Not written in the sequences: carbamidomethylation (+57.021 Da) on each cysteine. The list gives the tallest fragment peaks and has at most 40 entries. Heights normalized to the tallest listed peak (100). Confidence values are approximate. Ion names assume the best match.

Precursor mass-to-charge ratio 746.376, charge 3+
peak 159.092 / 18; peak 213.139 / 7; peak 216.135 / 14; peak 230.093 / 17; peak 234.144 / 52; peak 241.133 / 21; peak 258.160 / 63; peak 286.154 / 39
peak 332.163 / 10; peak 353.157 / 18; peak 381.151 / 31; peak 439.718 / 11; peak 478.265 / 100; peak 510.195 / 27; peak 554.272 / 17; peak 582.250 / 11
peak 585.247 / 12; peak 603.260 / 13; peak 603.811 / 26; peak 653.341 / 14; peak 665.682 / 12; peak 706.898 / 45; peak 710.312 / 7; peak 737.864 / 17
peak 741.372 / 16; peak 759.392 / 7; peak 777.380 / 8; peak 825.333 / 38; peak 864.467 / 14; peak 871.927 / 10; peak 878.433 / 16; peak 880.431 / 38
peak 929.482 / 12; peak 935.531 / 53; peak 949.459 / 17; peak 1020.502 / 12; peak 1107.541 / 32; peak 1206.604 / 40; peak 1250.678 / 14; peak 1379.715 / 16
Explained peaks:
y2: 234.14
y4: 478.27
y13++: 706.90
y16++: 864.47
b4: 381.15
b5: 510.20
b7: 710.31
b8: 825.33
b17++: 880.43
y2-H2O: 216.14
b17-NH3++: 871.93
a4: 353.16
internal PFS: 332.16
Match: DGAHESLDPAIVRPVSDPFSK
Assignment confidence: very likely
Also possible: none found
Modified residues: none; Elemental formula: C98H153N27O33; Monoisotopic mass: 2236.1124 Da; Source protein: Phosphogluconate dehydratase (edd, A0A0H3CB86); Taxon: Caulobacter vibrioides; Stretches of unproven order: D1-H4, S6-L7, P9-D17, P18-F19, S20-K21

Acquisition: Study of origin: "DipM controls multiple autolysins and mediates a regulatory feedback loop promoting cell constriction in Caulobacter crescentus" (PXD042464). Species sampled: Caulobacter vibrioides. Recorded for this sample: strain: NA1000 derivative; material: cells; extract: anti-FLAG co-immunoprecipitation after formaldehyde crosslinking. Enzyme: trypsin. Note that the data were acquired on Q Exactive Plus with HCD fragmentation.